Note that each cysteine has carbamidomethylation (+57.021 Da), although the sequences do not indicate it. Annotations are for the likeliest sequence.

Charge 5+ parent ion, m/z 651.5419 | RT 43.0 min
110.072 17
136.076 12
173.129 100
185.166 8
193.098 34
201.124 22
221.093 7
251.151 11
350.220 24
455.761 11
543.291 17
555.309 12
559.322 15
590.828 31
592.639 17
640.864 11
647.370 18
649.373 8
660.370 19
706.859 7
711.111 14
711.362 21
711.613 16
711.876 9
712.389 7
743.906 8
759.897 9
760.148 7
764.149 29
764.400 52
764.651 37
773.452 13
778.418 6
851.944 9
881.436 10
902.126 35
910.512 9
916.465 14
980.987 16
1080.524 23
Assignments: 559.322 [y5] | 660.370 [y6] | 773.452 [y7] | 910.512 [y8] | 455.761 [y8++] | 555.309 [y10++] | 590.828 [y11++] | 647.370 [y12++] | 902.126 [y25+++] | 201.124 [b2] | 743.906 [b14++] | 851.944 [b16++] | 916.465 [b17++] | 980.987 [b18++] | 778.418 [b15-H2O++] | 173.129 [a2] | 251.151 [internal IH] | 350.220 [internal VIH] | 110.072 [imm. H]
Peptide: SLVIHPATTTHSQLSEEELAAQHITPSTVR (prob. 90%)
Modified residues: none
Calculated mass: 3252.6739 Da
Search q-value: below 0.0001
Measured neutral mass: 3252.673 Da

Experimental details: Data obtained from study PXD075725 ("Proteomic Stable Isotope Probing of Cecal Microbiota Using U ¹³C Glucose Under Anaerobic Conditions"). Proteins extracted from anaerobic cultures, FASP trypsin digestion (30 kDa filters), desalted; 1 µg peptides on XSelect CSH C18 nanoLC, 90 min gradient, Orbitrap Fusion DDA, HCD MS2 at 30,000 resolution, 5 m/z isolation window. The sample: organism: mouse cecal microbiota; treatment: 100% U-13C glucose labelling; medium: deoxygenated M9 medium with 0.3 g/L sodium thioglycolate; setting: anaerobic incubation. Protease for the digest: trypsin. Spectra from Orbitrap Fusion Lumos, fragmentation method HCD.